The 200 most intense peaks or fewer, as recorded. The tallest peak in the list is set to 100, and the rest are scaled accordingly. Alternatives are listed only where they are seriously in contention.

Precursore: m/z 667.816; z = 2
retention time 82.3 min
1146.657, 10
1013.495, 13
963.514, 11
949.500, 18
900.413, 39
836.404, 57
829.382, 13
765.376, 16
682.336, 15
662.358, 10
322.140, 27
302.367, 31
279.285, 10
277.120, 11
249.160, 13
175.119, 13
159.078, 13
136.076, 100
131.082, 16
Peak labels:
175.119,y1 +R
682.336,y5
829.382,y6 +M[Oxidation]
900.413,y7 +A
1013.495,y8 +L
159.078,b2 +SA
322.140,b3 +Y
765.376,y6-CH4SO
949.500,y8-CH4SO
131.082,a2
136.076,immonium Y
Best match: SAYLAM[Oxidation]C[Carbamidomethyl]LSFR
Confidence: very strong
Elemental formula: C58H91N15O17S2
Share of listed intensity explained: 65%
Cleavages seen: 6 of 10
Protein match: External NADH-ubiquinone oxidoreductase 1, mitochondrial (NDE1, P40215)
Residues: 529-539
Organism: Saccharomyces cerevisiae

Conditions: Sample species: Saccharomyces cerevisiae. Sample conditions: material: isolated mitochondria; extract: digitonin-solubilised protein complexes, blue native gel slice; fraction: gel slice 113. Cleaved with trypsin. The mass spectrometer was Orbitrap Exploris 480.